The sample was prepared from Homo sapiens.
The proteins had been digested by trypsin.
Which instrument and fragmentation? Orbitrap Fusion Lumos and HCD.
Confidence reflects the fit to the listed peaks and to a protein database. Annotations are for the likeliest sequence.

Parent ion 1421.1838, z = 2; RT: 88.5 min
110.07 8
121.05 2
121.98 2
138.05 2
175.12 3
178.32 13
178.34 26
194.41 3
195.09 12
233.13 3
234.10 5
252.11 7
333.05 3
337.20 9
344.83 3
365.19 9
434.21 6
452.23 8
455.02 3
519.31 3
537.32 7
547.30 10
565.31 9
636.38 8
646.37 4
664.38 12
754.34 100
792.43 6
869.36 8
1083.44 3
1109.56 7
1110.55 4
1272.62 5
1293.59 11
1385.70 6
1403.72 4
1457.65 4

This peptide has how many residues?
The peptide is 25 residues long.

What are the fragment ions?
175.12: y1 +R
754.34: y6
869.36: y7 +D
1083.44: y9 +VD
1293.59: y11 +PI
195.09: b2 +HG
252.11: b3 +G
365.19: b4 +L
452.23: b5 +S
565.31: b6 +L
664.38: b7 +V
792.43: b8 +Q
1109.56: b11 +TTD
1272.62: b12 +Y
1385.70: b13 +I
234.10: b3-H2O
434.21: b5-H2O
547.30: b6-H2O
646.37: b7-H2O
337.20: a4
537.32: a6
636.38: a7
110.07: imm(H)

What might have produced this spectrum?
HGGLSLVQTTDYIYPIVDDPYMMGR [very strong, 99%]

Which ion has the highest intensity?
The signal at m/z 754.34 corresponds to y6, namely the last 6 residues (PYMMGR), charge 1+.